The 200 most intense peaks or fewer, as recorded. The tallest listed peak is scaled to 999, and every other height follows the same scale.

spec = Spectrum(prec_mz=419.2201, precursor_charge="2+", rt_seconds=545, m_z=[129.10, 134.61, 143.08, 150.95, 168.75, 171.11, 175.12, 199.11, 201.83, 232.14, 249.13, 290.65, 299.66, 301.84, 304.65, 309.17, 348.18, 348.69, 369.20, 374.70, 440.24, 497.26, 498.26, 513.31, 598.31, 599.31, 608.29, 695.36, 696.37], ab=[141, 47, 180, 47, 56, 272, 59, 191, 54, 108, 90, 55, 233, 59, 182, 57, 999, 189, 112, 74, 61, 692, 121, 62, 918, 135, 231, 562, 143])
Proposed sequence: AAPTGAHGR
Estimated confidence: confident, 99%
Competing matches: -
Mods: none
Chemical formula: C34H56N14O11
Mass error: +0.4 ppm
Explained intensity: 85%
Protein: Protein purity of essence (LOC113494523, A0A7E5VK81)
Residues: 1894-1902
Organism: Trichoplusia ni
Precursor neutral mass: 836.426 Da
Stretches of unproven order: none
Fragment assignments: 348.18 -> y7++, 598.31 -> y6+, 497.26 -> y5+, 695.36 -> y7+, 171.11 -> int PT-CO, 299.66 -> y6++, 199.11 -> int PT, 348.69 -> y7++ M+1, 143.08 -> b2+, 696.37 -> y7+ M+1, 599.31 -> y6+ M+1, 498.26 -> y5+ M+1, 369.20 -> y3+, 232.14 -> y2+, 249.13 -> y5++, 374.70 -> y8-H2O++, 440.24 -> y4+, 175.12 -> y1+, 290.65 -> y6-H2O++

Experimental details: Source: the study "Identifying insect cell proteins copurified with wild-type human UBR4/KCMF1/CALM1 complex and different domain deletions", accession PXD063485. Sample origin: Trichoplusia ni. Recorded for this sample: strain: High Five cells; material: purified recombinant human UBR4/KCMF1/CALM1 complex with copurified insect proteins; extract: HisTrap affinity and size-exclusion purification. Proteins were digested with trypsin. Mass spectrometer Orbitrap Exploris 480, fragmentation HCD.